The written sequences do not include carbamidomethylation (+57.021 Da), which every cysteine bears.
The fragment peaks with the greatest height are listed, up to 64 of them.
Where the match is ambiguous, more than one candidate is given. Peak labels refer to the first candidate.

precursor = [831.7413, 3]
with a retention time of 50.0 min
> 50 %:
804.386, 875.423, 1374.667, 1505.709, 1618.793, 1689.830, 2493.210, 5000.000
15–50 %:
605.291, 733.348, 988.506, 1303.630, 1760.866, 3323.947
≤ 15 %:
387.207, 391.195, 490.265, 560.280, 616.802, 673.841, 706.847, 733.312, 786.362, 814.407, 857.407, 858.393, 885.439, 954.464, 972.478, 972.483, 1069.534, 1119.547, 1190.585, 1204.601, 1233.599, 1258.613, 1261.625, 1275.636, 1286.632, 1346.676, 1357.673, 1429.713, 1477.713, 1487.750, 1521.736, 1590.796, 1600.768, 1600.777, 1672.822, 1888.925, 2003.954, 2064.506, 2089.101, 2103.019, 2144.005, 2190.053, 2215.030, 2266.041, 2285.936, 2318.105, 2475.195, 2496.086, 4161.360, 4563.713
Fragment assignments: 2493.210 is p | 1374.667 is b13 | 1303.630 is b12 | 1119.547 is y10 | 1190.585 is y11 | 972.478 is b9 | 1521.736 is y14 | 616.802 is b11++ | 560.280 is y10++ | 1346.676 is a13 | 1069.534 is b10 | 885.439 is b8 | 1275.636 is a12 | 1261.625 is y12 | 2190.053 is b21 | 2266.041 is y21 | 814.407 is b7 | 954.464 is b9-H2O
Interpretation: VKADRDEASPYAAM(+15.99)LAAQDVAER - 0.85; alternatively other - 0.15
Modified residues: oxidation on M14; Formula: C104H169N31O38S; Calculated mass: 2492.1966 Da; Error: +2.2 ppm; Cleavages seen: 9 of 22

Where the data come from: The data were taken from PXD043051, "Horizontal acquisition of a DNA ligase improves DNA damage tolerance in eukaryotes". Species of origin: Adineta vaga. The sample: material: whole animal soluble protein extract. Protease used: trypsin. Spectra were acquired on timsTOF Pro.